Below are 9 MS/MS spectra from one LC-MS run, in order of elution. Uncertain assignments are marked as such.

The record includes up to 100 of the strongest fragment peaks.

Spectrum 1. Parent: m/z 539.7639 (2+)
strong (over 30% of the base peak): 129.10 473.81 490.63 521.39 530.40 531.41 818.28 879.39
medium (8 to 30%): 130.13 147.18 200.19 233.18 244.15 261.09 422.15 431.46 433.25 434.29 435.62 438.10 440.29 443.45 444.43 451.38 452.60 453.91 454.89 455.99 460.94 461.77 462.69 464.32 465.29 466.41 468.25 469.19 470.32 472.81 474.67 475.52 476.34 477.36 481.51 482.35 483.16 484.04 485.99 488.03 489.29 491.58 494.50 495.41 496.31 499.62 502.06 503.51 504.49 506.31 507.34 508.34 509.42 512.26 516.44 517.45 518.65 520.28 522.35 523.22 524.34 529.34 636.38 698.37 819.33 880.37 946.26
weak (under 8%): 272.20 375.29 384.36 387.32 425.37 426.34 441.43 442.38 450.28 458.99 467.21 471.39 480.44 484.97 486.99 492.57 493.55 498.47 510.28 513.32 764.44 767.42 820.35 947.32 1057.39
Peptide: AKDQLTC(cam)N(deam)K [90%] / AKDQ(deam)LTC(cam)NK [5%]
Too few site-determining ions to place the modification firmly.
Ions assigned (first sequence): y1-H2O 129.10; y7 879.39; parent-H2O^2 530.40; y4 523.22; y8^2 504.49; y7 13C 880.37; y1 147.18; y2-H2O 244.15; y3 422.15; b2 200.19; y5 636.38; y4 13C 524.34; y7^2 440.29; y6 764.44; b4-H2O 425.37

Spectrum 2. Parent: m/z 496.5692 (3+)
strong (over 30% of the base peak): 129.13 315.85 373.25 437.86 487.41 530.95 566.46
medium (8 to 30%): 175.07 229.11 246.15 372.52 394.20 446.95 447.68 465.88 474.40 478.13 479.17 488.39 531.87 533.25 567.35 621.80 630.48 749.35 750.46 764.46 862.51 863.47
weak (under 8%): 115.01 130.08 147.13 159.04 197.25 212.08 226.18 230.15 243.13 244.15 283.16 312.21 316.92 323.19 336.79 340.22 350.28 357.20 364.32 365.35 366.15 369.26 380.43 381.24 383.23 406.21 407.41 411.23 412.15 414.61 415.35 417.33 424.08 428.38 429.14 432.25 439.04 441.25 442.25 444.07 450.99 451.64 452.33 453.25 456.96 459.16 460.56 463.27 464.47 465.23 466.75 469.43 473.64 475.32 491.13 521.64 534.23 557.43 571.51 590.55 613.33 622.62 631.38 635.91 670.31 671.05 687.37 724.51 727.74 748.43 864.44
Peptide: GGNQASVEN(deam)GNAGRR [80%] / GGNQASVENGN(deam)AGRR [20%]
Too few site-determining ions to place the modification firmly.
Ions assigned (first sequence): y10^2 530.95; y11^2 566.46; y6^2 315.85; y9^2 487.41; y7^2 373.25; y8^2 437.86; y6 or y12^2 630.48; y1 175.07; b3 229.11; b2 115.01; b4 357.20

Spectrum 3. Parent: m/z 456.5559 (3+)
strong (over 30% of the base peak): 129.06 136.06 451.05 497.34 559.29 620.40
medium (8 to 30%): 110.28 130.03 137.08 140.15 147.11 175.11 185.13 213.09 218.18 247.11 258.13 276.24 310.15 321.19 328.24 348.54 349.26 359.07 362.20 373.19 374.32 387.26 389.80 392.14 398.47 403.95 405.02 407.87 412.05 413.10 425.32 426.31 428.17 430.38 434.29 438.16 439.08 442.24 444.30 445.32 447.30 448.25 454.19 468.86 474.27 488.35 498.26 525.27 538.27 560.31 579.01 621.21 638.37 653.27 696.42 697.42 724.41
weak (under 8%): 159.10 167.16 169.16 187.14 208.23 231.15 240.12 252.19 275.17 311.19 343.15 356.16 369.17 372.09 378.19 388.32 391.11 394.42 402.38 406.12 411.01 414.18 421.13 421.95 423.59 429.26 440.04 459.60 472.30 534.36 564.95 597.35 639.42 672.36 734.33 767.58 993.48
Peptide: KGDQ(deam)ELHGEPTR [95%]
Ions assigned: y5 or b5 559.29; y11^2 620.40; y6 696.42; y3 373.19; y1 175.11; y6 13C 697.42; H immonium 110.28; y2 276.24; b4 430.38; y9^2 534.36; b2-NH3 169.16; b6 672.36; b11^2 597.35

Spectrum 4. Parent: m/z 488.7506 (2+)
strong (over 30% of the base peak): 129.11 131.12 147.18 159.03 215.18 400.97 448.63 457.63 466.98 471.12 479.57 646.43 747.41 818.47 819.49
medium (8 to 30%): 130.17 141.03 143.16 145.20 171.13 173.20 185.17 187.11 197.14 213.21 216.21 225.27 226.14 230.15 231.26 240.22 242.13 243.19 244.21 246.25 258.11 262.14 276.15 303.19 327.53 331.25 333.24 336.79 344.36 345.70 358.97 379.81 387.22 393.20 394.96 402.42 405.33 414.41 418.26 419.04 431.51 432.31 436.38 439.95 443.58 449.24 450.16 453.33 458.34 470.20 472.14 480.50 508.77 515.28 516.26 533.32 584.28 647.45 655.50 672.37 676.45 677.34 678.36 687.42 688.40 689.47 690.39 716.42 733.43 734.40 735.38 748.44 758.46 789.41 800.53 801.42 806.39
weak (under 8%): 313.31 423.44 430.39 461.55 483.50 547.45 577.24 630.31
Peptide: SAATLQQ(deam)EK [95%]
Ions assigned: a2 131.12; b2 159.03; y7 818.47; y6 747.41; y1-H2O 129.11; y1 147.18; parent-H2O^2 479.57; y7 13C 819.49; y5 646.43; y2 276.15; b3 230.15; y6 13C 748.44; y3-H2O 387.22; y4 533.32; y3 405.33; y5 13C 647.45; y4-NH3 516.26; b2-H2O 141.03; b4 331.25; y4-H2O 515.28; b4-H2O 313.31

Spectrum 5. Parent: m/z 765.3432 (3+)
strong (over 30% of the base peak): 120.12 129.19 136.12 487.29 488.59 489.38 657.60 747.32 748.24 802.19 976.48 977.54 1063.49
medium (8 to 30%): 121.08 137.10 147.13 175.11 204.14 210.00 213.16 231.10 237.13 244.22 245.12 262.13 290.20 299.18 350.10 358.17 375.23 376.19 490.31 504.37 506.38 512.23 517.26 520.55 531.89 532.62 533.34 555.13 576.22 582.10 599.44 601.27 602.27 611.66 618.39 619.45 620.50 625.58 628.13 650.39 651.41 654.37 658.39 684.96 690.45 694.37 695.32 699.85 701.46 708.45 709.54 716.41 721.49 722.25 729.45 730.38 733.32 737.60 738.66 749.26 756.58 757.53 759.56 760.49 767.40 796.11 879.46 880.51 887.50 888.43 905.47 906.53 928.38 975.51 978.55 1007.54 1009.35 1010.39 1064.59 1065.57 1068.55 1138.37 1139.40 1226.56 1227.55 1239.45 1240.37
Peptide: FNKNNEGTYYSPNYN(deam)PQSR [90%] / FNKNNEGTYYSPN(deam)YNPQSR [5%]
Too few site-determining ions to place the modification firmly.
Ions assigned (first sequence): y8 976.48; Y immonium 136.12; y4 487.29; y8 13C 977.54; y9 1063.49; F immonium 120.12; b6 747.32; y5 602.27; y1 175.11; y9 13C 1064.59; y7 879.46; b12^2 708.45; y2 or b2 262.13; b5-NH3 601.27; b8 905.47; parent-H2O^3 759.56; b9 1068.55; y10 1226.56; y7 13C 880.51; y10 13C 1227.55; b8 13C 906.53; y11^2 695.32; b5 618.39

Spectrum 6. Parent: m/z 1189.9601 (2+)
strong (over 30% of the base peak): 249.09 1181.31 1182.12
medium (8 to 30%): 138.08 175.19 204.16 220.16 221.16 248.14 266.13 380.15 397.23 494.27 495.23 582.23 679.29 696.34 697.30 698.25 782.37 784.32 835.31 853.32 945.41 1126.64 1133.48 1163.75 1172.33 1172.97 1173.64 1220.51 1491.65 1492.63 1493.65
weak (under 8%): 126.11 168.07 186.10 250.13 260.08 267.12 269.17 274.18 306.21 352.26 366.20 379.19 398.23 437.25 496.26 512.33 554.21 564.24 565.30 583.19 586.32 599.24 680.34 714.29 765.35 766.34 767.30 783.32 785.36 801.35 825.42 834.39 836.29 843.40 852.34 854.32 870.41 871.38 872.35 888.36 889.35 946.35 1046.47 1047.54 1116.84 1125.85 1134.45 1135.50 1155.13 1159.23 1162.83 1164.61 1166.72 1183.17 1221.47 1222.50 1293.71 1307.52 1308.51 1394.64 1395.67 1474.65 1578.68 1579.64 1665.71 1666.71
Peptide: QHMDSDSSPSSSSTYCNQMMR [99%]
Ions assigned: parent-H2O^2 1181.31; b2-NH3 249.09; y13 1491.65; b6-NH3 697.30; b4-NH3 495.23; b2-H2O 248.14; y13 13C 1492.63; b2 266.13; b3-NH3 380.15; b4-H2O 494.27; b6-H2O 696.34; b3 397.23; y9 1133.48; y10 1220.51; y5 679.29; y6 782.37; y1 175.19; y7 945.41; b5-NH3 582.23; b6-NH3 13C 698.25; b7-NH3 784.32; y11 1307.52; y8 1046.47; b8-NH3 871.38; y10 13C 1221.47; b8-H2O 870.41; y9 13C 1134.45; b8 888.36; y3 437.25; y4 565.30; y14 1578.68; y11 13C 1308.51; y2 306.21; y7 13C 946.35; b3-H2O 379.19; b4-NH3 13C 496.26; y15 1665.71; b8 13C 889.35; y8 13C 1047.54; y15 13C 1666.71; b6 714.29; y12 1394.64; b7 801.35; b8-NH3 13C 872.35; y5 13C 680.34; b5 599.24; b7-NH3 13C 785.36; b4 512.33; y6-NH3 765.35; b3 13C 398.23; y12 13C 1395.67; b5-NH3 13C 583.19; y13-NH3 1474.65

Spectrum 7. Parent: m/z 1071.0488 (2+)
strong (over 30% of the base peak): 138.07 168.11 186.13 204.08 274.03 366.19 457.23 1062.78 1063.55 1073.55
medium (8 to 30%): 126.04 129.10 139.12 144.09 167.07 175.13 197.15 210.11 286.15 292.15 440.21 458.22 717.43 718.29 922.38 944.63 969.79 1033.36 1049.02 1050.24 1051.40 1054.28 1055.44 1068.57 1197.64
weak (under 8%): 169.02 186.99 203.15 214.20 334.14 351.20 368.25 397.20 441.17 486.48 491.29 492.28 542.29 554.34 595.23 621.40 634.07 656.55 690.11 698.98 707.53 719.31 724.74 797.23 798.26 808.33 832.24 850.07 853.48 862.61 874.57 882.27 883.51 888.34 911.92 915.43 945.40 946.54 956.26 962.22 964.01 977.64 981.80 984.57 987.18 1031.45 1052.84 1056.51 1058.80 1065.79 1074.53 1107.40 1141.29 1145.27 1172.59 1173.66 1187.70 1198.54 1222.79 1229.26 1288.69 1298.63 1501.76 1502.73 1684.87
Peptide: RGHLFLQTDQ(deam)PIYNPGQR [50%] / RGHLFLQTDQPIYNPGQ(deam)R [15%] / RGHLFLQTDQPIYN(deam)PGQR [10%] / RGHLFLQ(deam)TDQPIYNPGQR [5%]
Too few site-determining ions to place the modification firmly.
Ions assigned (first sequence): y4 457.23; y9 1073.55; a2 186.13; y4 13C 458.22; y4-NH3 440.21; y6-NH3 717.43; b9 1068.57; a1 129.10; y1 175.13; b2-NH3 197.15; b10 1197.64; y8 944.63; y2-NH3 286.15; y9 13C 1074.53; b14 1684.87; b2 214.20; b3-NH3 334.14; y5-NH3 554.34; b6-NH3 707.53; b10 13C 1198.54; b3 351.20

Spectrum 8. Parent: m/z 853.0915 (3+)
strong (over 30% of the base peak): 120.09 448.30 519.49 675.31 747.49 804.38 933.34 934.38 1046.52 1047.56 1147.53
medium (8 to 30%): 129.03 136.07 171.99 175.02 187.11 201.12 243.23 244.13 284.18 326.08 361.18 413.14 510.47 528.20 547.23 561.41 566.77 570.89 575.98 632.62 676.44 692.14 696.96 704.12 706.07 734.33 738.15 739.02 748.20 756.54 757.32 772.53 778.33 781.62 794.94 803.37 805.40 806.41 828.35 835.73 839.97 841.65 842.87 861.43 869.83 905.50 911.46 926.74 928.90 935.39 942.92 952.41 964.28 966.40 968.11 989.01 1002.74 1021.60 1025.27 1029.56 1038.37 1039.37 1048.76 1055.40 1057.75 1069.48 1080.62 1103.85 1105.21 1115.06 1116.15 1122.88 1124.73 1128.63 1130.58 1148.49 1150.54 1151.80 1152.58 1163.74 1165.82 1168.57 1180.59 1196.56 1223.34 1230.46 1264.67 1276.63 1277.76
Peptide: QALNEHFQSILQ(deam)TLEEQVSGER [60%] / Q(deam)ALNEHFQSILQTLEEQVSGER [20%]
Too few site-determining ions to place the modification firmly.
Ions assigned (first sequence): y8 933.34; y7 804.38; y4 448.30; y8 13C 934.38; y10 1147.53; y6 675.31; F immonium 120.09; b13-H2O^2 747.49; y9 1046.52; y7 13C 805.40; y3 361.18; y11 1276.63; y10 13C 1148.49; b10 1168.57; y5 547.23; b10-H2O 1150.54; b9^2 or a5 528.20; b9 or b18^2 1055.40; y1 175.02; b13^2 756.54; y6 13C 676.44; b12^2 706.07; y11 13C 1277.76

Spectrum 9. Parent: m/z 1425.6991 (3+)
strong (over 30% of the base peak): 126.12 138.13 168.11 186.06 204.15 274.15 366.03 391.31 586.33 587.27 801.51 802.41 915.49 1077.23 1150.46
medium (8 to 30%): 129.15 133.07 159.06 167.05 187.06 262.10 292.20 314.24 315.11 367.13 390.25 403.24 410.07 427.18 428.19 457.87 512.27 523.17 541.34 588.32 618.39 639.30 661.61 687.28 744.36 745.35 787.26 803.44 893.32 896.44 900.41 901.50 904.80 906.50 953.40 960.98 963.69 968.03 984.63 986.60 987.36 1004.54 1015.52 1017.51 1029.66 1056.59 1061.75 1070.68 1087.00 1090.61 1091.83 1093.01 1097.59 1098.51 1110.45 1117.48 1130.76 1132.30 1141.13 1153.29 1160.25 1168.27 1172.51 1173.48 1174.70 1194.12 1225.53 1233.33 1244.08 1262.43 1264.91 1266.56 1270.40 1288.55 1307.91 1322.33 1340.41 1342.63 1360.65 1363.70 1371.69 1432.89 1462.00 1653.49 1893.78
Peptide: QGQ(deam)IIYNWQGAQSTQDEVAASAILTAQLDEELGGTPVQ(deam)SR [40%] / Q(deam)GQIIYNWQGAQSTQDEVAASAILTAQLDEELGGTPVQSR(cit) [20%] / QGQ(deam)IIYNWQGAQSTQDEVAASAILTAQLDEELGGTPVQSR(cit) [20%]
Too few site-determining ions to place the modification firmly.
Ions assigned (first sequence): y8 802.41; y3 391.31; y5 587.27; b2 186.06; b2-H2O 168.11; y9 915.49; y8 13C 803.44; y12 1288.55; b10-NH3 1172.51; b22^2 1174.70; b5 541.34; y2 262.10; b6-NH3 687.28; W immonium 159.06; a12 1360.65; y7 745.35; b4 428.19; b3 315.11; b8 1004.54

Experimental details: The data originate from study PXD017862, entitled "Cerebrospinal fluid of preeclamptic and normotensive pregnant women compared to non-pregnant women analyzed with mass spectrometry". Material from Homo sapiens was analysed. CSF (1 mL) taken before anesthetic administration, centrifuged within one hour, stored at -80 °C; label-free LC-MS/MS on an Orbitrap Fusion Lumos. Sample conditions: material: cerebrospinal fluid. Protein cleavage by trypsin. Tandem mass spectra were obtained on Orbitrap Fusion Lumos by means of HCD fragmentation. MS2 resolution: low (0.5 m/z tolerance).